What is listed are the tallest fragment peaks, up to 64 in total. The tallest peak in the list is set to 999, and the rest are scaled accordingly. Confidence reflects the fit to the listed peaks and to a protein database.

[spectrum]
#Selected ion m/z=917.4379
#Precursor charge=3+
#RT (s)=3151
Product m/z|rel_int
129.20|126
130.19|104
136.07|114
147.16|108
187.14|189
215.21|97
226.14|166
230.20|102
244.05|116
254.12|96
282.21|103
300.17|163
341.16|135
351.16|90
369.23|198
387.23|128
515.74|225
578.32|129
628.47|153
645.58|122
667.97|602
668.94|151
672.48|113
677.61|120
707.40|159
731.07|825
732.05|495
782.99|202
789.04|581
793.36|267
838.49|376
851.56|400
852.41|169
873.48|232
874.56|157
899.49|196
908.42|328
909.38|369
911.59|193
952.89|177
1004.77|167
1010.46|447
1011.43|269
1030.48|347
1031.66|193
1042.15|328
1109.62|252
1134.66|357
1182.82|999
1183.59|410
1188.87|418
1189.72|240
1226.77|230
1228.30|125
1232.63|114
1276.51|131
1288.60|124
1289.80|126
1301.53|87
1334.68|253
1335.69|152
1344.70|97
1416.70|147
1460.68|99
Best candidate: EGLSPPSPSHSPQDPQVTAMSGSLSEK
Reliability: 99%
PTMs: none; Calculated monoisotopic mass: 2749.2865 Da; Error: +2.0 ppm; Explained intensity: 41%; Backbone bonds with an ion: 12 of 26; Protein: PDZ domain-containing protein 2 (Pdzd2, E9Q1M1); Position in protein: 2187-2213; Order not shown by the fragments: E1-G2, P5-S7, P8-Q13, P15-Q16, S21-E26
Explained peaks: y1 147.16, b2 187.14, b3-H2O or y5++ 282.21, b3 300.17, b4-H2O 369.23, b4 387.23, y13++ 667.97, y7 707.40, y23+++ or y15++ 789.04, y8 838.49, y9 909.38, prec-H2O+++ 911.59, y10 1010.46, y10 13C 1011.43, y20++ 1042.15, y11 1109.62, y23++ 1182.82, b13 1301.53, y13 1334.68, y13 13C 1335.69, b14 1416.70

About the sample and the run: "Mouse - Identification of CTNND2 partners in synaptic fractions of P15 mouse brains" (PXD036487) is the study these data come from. Sample species: Mus musculus. Sample conditions: strain: Swiss; material: brain synaptic membrane fraction; time: postnatal day 15. Cleavage enzyme: trypsin. Recorded with HCD fragmentation (instrument: Orbitrap Fusion). Fragment tolerance: 0.5 m/z.